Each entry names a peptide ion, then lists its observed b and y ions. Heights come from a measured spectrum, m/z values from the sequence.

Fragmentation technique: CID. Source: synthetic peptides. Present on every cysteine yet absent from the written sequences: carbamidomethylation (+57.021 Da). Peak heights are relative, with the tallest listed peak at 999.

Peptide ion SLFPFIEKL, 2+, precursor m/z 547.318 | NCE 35
201.123	245	b2
260.197	97	y2
325.200	2	y5^2
348.192	350	b3
373.726	36	y6^2
389.239	46	y3
445.245	14	b4
447.260	706	y7^2
481.771	50	b8^2
502.324	19	y4
503.802	7	y8^2
592.313	16	b5
649.392	15	y5
705.397	62	b6
746.445	999	y6
834.440	154	b7
893.513	745	y7
962.535	52	b8
1006.597	1	y8

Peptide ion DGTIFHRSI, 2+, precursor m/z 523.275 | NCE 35
173.056	33	b2
219.134	86	y2
274.103	135	b3
330.185	62	y5^2
336.161	1	b6^2
375.235	300	y3
386.727	188	y6^2
387.187	188	b4
414.212	162	b7^2
437.251	152	y7^2
457.728	424	b8^2
465.761	951	y8^2
512.294	481	y4
534.256	17	b5
659.362	999	y5
671.315	123	b6
772.446	112	y6
827.416	113	b7
873.494	12	y7
914.448	48	b8
930.516	2	y8

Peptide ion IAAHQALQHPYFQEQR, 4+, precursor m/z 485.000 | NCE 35
152.092	4	y2^2
175.119	79	y1
185.128	355	b2
197.116	16	b4^2
216.614	7	y3^2
256.166	9	b3
261.145	231	b5^2
280.643	80	y4^2
303.178	725	y2
324.179	81	b9^3
353.206	52	b7^2
354.177	61	y5^2
356.530	32	b10^3
393.224	215	b4
410.884	412	b11^3
411.532	412	y9^3
417.235	102	b8^2
432.220	738	y3
449.226	184	y10^3
459.907	100	b12^3
472.905	344	y11^3
484.235	1	y7^2
485.764	1	b9^2
515.592	182	y12^3
521.283	61	b5
534.291	44	b10^2
545.607	630	b14^3
552.765	89	y8^2
560.279	426	y4
561.278	785	y13^3
588.294	20	b15^3
592.320	132	b6
615.823	471	b11^2
616.794	187	y9^2
673.336	398	y10^2
689.357	999	b12^2
705.404	49	b7
707.347	658	y5
708.855	530	y11^2
753.386	511	b13^2
772.884	502	y12^2
817.907	47	b14^2
833.463	290	b8
841.413	30	y13^2
870.410	106	y6
881.937	6	b15^2
912.450	4	y15^2
967.463	111	y7
970.522	14	b9
1104.522	3	y8
1232.581	1	y9

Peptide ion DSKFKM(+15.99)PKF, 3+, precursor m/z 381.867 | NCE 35
166.084	398	b3^2
166.086	398	y1
196.121	36	y3^2
203.066	163	b2
269.638	423	y4^2
294.181	126	y2
303.666	110	b5^2
331.161	84	b3
333.686	124	y5^2
377.184	15	b6^2
391.234	764	y3
407.220	857	y6^2
425.710	11	b7^2
471.267	928	y7^2
478.230	161	b4
489.758	999	b8^2
514.784	615	y8^2
538.269	219	y4
606.325	520	b5
666.364	27	y5
753.360	29	b6
813.433	54	y6
850.413	1	b7
941.528	1	y7